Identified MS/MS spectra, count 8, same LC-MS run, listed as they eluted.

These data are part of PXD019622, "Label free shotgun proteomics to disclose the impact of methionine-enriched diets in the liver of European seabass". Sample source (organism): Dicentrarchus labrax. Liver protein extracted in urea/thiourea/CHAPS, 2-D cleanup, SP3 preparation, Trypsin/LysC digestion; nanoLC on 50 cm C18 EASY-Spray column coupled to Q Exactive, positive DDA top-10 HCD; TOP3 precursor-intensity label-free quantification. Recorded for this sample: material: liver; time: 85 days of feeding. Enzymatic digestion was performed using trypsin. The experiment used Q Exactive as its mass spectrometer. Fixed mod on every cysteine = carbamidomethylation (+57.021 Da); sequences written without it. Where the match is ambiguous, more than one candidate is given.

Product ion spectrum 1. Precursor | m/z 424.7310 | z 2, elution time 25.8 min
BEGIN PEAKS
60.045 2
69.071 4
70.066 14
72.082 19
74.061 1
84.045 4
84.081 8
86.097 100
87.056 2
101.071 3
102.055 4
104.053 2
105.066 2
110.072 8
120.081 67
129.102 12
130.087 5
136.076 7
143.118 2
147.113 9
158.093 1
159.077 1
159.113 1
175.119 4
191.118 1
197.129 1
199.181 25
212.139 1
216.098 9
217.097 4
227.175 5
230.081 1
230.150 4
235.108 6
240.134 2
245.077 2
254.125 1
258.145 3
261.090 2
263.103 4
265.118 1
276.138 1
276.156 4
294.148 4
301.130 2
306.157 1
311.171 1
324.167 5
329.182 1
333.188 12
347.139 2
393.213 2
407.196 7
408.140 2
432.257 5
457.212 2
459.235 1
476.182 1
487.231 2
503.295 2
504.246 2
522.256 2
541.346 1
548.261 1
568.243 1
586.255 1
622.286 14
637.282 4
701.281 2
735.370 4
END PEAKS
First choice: ILSQMEK, 0.95
Share of listed intensity explained: 48%
What each peak is: y1 147.11, y2 276.16, y3 407.20, y5 622.29, y6 735.37, b2 227.18, y1-H2O 129.10, y1-NH3 130.09, y2-H2O 258.15, a2 199.18, int. LSQ-H2O 311.17, int. LSQ 329.18, int. SQM 347.14, int. SQME 476.18, imm S 60.05, imm E-H2O 84.05, imm K-NH3 84.08, imm L/I 86.10, imm Q 101.07, imm E 102.06, imm M 104.05

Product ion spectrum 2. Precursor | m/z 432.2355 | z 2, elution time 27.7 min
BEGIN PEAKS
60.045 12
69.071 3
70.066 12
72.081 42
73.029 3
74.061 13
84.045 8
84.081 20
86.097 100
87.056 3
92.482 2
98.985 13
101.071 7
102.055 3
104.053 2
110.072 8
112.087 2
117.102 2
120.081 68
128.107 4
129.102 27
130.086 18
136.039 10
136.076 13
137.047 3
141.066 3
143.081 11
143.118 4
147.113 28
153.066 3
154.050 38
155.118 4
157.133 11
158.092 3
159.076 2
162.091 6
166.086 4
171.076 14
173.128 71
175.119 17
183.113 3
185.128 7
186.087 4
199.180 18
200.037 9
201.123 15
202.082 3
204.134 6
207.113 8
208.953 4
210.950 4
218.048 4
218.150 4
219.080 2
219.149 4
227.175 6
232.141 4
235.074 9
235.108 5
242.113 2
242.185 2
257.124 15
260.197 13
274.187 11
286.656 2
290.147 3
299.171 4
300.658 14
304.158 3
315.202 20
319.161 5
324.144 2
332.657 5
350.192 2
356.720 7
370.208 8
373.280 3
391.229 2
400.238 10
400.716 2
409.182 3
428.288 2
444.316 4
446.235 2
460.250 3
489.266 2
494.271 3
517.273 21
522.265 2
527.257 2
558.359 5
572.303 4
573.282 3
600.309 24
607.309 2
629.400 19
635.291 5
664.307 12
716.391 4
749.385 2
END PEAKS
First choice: SM(ox)ANALLK, 0.99
Share of listed intensity explained: 34%
Organism: Dicentrarchus labrax
What each peak is: y1 147.11, y2 260.20, y3 373.28, y4 444.32, y5 558.36, y6 629.40, y6²⁺ 315.20, b2 235.07, y1-H2O 129.10, y1-NH3 130.09, y2-H2O 242.19, b2-CH4SO 171.08, b3-CH4SO 242.11, a1 60.05, prec-CH4SO²⁺ 400.24, int. ANA 257.12, int. NAL 299.17, int. ANAL 370.21, imm K-NH3 84.08, imm L/I 86.10, imm N 87.06, imm M 104.05

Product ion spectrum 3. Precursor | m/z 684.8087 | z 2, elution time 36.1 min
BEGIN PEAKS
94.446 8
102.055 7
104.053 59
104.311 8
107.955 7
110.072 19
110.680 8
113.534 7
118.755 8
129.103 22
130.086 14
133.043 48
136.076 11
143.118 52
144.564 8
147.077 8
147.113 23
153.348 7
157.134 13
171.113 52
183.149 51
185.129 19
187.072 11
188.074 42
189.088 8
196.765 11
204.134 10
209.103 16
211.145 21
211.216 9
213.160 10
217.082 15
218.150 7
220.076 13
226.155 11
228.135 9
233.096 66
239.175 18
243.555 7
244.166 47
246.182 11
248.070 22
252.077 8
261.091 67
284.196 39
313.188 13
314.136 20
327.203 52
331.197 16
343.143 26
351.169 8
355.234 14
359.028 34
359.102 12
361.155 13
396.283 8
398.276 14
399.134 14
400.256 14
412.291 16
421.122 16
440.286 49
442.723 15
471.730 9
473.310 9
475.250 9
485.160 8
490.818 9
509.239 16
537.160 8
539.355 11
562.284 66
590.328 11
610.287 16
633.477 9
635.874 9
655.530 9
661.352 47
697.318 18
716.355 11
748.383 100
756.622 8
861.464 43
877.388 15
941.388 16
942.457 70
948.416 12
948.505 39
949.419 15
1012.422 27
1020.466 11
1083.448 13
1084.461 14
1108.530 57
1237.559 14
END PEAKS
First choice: MECSLSVSGSSPK, 0.99
Share of listed intensity explained: 41%
What each peak is: y1 147.11, y2 244.17, y3 331.20, y5 475.25, y6 562.28, y7 661.35, y8 748.38, y9 861.46, y10 948.51, y11 1108.53, b2 261.09, b3 421.12, y1-H2O 129.10, y1-NH3 130.09, y2-H2O 226.16, y3-H2O 313.19, y12-H2O²⁺ 610.29, a2 233.10, int. CSL-H2O 343.14, int. CSL 361.16, imm E 102.06, imm M 104.05, imm C(cam) 133.04
Likely co-fragmented peptide: GILAADESTGTM(ox)GK (2+), giving b2 171.11, y2 204.13, b3 284.20, y3 351.17, b4 355.23, y5 509.24, y7 697.32, y9 941.39, y10 1012.42

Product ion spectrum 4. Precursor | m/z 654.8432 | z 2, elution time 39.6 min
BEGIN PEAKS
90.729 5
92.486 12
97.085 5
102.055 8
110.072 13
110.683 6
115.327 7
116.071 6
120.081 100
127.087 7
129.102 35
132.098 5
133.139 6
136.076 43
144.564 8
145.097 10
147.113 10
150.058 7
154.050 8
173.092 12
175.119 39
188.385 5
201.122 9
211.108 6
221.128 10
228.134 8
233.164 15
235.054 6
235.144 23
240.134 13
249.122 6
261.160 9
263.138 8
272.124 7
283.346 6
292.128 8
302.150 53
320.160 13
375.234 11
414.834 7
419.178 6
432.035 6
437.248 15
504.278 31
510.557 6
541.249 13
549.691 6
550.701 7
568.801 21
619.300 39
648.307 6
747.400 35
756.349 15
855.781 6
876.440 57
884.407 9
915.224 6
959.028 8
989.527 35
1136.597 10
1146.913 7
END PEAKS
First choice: ATFLEKDESIR, 0.99
Share of listed intensity explained: 57%
Organism: Dicentrarchus labrax
What each peak is: y1 175.12, y3 375.23, y4 504.28, y5 619.30, y6 747.40, y7 876.44, y8 989.53, y9 1136.60, y9²⁺ 568.80, b2 173.09, b3 320.16, b3-H2O 302.15, a2 145.10, int. SI 201.12, int. TF-CO 221.13, int. FL-CO 233.16, int. TF 249.12, int. FL 261.16, imm E 102.06, imm F 120.08

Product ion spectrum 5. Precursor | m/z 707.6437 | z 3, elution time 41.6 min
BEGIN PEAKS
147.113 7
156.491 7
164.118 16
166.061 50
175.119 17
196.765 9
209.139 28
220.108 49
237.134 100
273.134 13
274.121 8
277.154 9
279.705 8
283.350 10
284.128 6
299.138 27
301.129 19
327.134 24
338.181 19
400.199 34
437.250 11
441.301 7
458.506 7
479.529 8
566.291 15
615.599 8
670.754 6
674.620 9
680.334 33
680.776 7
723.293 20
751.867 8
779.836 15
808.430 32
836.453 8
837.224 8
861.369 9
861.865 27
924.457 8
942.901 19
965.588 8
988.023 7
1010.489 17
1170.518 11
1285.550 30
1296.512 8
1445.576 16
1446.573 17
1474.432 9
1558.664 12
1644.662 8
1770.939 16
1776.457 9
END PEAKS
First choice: VHYYLCDCSDKNEVYR, 0.99
Share of listed intensity explained: 63%
Organism: Dicentrarchus labrax
What each peak is: y1 175.12, y2 338.18, y3 437.25, y4 566.29, y5 680.33, y6 808.43, y8 1010.49, y9 1170.52, y10 1285.55, y11 1445.58, y11²⁺ 723.29, y12 1558.66, y12²⁺ 779.84, y13²⁺ 861.37, y14²⁺ 942.90, y15³⁺ 674.62, b2 237.13, b3 400.20, a2 209.14, int. HY-CO 273.13, int. LC 274.12, int. YL 277.15, int. YY-CO 299.14, int. HY 301.13, int. YY 327.13, y11 M+1 1446.57

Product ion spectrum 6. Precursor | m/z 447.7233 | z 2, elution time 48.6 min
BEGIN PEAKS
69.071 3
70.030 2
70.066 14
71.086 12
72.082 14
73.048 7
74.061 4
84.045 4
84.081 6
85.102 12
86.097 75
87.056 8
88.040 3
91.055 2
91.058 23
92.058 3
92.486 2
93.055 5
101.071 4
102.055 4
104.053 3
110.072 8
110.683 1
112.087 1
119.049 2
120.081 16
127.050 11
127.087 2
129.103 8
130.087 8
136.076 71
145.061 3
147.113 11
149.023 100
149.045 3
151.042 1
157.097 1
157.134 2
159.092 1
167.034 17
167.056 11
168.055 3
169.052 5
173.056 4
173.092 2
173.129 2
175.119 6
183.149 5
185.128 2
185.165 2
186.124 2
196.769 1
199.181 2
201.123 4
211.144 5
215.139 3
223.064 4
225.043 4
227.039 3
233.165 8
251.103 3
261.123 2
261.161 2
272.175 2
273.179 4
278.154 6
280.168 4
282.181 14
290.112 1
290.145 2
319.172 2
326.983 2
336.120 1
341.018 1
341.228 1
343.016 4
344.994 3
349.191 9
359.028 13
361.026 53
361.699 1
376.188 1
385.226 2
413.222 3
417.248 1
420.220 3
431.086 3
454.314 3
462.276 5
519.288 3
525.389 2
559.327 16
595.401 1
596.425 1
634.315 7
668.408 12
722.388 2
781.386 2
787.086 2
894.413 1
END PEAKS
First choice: GDYPLAMK, 0.99
Share of listed intensity explained: 35%
Organism: Dicentrarchus labrax
What each peak is: y1 147.11, y2 278.15, y3 349.19, y4 462.28, y5 559.33, y5²⁺ 280.17, y6 722.39, y6²⁺ 361.70, b2 173.06, b3 336.12, y1-H2O 129.10, y1-NH3 130.09, a2 145.06, int. PLA 282.18, int. PLAM 413.22, imm P 70.07, imm K-NH3 84.08, imm L/I 86.10, imm D 88.04, imm M 104.05, imm Y 136.08

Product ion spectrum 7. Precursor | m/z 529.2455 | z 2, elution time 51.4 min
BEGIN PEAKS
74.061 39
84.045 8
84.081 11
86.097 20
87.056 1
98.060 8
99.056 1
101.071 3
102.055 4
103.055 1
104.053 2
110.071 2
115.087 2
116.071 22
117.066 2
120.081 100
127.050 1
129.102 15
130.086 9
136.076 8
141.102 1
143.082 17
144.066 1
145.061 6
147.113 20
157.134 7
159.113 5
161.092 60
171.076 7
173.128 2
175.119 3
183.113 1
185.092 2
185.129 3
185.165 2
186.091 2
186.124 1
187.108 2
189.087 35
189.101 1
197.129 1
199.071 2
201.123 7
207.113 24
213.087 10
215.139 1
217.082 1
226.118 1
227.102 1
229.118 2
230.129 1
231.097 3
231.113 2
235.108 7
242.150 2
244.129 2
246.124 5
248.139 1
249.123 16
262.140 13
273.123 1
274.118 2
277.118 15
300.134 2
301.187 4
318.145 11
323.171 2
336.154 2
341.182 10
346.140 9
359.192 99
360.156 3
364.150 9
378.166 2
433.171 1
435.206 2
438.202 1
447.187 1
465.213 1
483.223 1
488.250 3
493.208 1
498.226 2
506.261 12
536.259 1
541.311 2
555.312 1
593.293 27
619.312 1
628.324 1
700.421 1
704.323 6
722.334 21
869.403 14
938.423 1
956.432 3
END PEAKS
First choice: TSFESFPDK, 0.99
Share of listed intensity explained: 78%
Organism: Dicentrarchus labrax
What each peak is: y1 147.11, y2 262.14, y3 359.19, y4 506.26, y5 593.29, y6 722.33, y7 869.40, y7²⁺ 435.21, y8 956.43, b2 189.09, b3 336.15, y1-H2O 129.10, y1-NH3 130.09, y2-H2O 244.13, y3-H2O 341.18, y4-H2O 488.25, y6-H2O 704.32, y8-H2O 938.42, b2-H2O 171.08, b3-H2O 318.15, b4-H2O 447.19, a1 74.06, a2 161.09, int. PD-CO 185.09, int. ES-H2O 199.07, int. SF-CO 207.11, int. PD 213.09, int. ES 217.08, int. SF 235.11, int. FE-CO 249.12, int. FE 277.12, int. SFE-H2O 346.14, int. FPD 360.16, int. SFE 364.15, imm E-H2O 84.05, imm K-NH3 84.08, imm E 102.06, imm F 120.08

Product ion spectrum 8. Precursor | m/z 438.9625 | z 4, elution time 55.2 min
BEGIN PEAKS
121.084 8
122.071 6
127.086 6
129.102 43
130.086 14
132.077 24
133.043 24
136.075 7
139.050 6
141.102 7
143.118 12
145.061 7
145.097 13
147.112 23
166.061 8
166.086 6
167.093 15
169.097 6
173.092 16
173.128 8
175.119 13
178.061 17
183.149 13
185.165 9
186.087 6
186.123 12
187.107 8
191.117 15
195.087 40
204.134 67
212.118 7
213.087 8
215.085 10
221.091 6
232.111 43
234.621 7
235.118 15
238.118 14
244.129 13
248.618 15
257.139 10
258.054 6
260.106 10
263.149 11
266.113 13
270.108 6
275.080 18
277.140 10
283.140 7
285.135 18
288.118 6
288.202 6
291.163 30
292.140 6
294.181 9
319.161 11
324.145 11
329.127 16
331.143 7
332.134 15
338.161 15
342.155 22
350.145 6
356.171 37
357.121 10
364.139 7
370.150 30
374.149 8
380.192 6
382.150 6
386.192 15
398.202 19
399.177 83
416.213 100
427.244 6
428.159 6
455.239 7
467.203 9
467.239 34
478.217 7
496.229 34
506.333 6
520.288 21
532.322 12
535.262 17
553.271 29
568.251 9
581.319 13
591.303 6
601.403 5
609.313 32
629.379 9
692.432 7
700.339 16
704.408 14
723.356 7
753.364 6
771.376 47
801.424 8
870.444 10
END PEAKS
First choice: GHFGPINCVAFHPDGK, 0.99
Share of listed intensity explained: 61%
Organism: Dicentrarchus labrax
What each peak is: y1 147.11, y2 204.13, y3 319.16, y4 416.21, y5 553.27, y5²⁺ 277.14, y6 700.34, y7 771.38, y7²⁺ 386.19, y8 870.44, b2 195.09, b3 342.16, b4 399.18, b5 496.23, b5²⁺ 248.62, b6 609.31, b7 723.36, y1-H2O 129.10, y1-NH3 130.09, y2-H2O 186.12, y2-NH3 187.11, y4-H2O 398.20, y5-H2O 535.26, y7-H2O 753.36, b3-H2O 324.15, b5-H2O 478.22, b6-H2O 591.30, a2 167.09, a6 581.32, int. PD 213.09, int. CV-CO 232.11, int. HP 235.12, int. HF-CO 257.14, int. CV 260.11, int. PDG 270.11, int. NC 275.08, int. HF 285.14, int. CVA 331.14, int. HPD 350.15, int. AFH 356.17, int. NCV 374.15, int. VAFH 455.24, imm C(cam) 133.04